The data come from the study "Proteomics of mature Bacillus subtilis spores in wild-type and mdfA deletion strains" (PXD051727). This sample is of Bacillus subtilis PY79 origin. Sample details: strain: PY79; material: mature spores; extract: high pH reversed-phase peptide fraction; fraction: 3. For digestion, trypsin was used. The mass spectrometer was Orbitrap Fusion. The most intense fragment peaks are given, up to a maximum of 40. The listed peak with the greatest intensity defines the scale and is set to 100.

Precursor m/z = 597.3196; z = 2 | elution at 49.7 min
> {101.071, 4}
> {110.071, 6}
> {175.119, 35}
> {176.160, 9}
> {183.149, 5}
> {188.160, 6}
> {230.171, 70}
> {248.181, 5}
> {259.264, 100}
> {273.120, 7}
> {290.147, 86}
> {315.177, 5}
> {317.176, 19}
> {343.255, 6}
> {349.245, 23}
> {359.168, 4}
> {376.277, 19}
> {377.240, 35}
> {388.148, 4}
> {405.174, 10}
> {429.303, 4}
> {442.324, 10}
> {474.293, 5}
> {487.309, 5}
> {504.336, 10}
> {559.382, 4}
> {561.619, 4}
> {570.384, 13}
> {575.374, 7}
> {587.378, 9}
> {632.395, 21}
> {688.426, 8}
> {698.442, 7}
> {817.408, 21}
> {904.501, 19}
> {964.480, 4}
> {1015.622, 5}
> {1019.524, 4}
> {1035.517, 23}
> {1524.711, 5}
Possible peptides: {"(tmt)-FPITTN(deam)DR": "high, 99%"}
Modifications: a TMT 6/10/11-plex tag on the N-terminus and deamidation on N6
Molecular formula: C50[13C]4H85N12[15N]O17
Theoretical neutral mass: 1192.6291 Da
Intensity explained: 53%
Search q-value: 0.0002
Protein's organism: Bacillus subtilis
Stretches of unproven order: none
Labelled peaks: 175.119 = y1; 230.171 = whole tag; 273.120 = y2-NH3; 290.147 = y2; 349.245 = a1; 377.240 = b1; 388.148 = y3-NH3; 405.174 = y3; 474.293 = b2; 559.382 = a3; 587.378 = b3; 688.426 = b4; 817.408 = y7; 904.501 = b6; 1019.524 = b7